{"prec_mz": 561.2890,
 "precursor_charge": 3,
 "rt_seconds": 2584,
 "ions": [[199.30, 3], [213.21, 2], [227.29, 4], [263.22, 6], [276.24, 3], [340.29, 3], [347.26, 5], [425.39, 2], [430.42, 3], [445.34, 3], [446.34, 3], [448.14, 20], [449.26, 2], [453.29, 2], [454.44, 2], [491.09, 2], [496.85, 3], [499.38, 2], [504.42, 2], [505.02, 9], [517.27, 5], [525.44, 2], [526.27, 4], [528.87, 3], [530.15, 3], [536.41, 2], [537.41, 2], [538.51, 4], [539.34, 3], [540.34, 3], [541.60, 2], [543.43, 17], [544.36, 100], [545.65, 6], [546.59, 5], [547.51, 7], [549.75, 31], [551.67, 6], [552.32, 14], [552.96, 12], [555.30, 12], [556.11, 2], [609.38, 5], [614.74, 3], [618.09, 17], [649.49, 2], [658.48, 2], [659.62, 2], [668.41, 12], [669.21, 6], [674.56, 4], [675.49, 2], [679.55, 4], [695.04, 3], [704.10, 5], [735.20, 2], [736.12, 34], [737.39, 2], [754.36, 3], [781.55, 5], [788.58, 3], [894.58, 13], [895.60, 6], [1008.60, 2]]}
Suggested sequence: QHEVEEAANILTATR - fairly high
Mods: none; Molecular formula: C70H116N22O26; Theoretical neutral mass: 1680.8431 Da; Mass error: +1.2 ppm; Backbone bonds with an ion: 5 of 14; Protein: Arf-GAP with coiled-coil, ANK repeat and PH domain-containing protein 2 (Acap2, Q6ZQK5); Location: 149-163; Residues the ladder does not order: Q1-A8, T14-R15
Fragment ions: 276.24 y2 | 347.26 y3 | 674.56 y6 | 788.58 y7 | 894.58 b8 | 1008.60 b9 | 505.02 b9 2+ | 618.09 b11 2+ | 668.41 b12 2+ | 543.43 y5-H2O | 544.36 y5-NH3 | 552.32 b10-H2O 2+ | 448.14 y4 or b8 2+ | 555.30 prec-H2O 3+ | 675.49 y6 13C | 895.60 b8 13C

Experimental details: Sample organism: Mus musculus. Experimental condition: strain: C57BL/6; material: brain cortex. The enzyme used for digestion was trypsin. Setup: Orbitrap Fusion Lumos, CID. Low-resolution MS/MS; allow 0.5 m/z on fragment masses.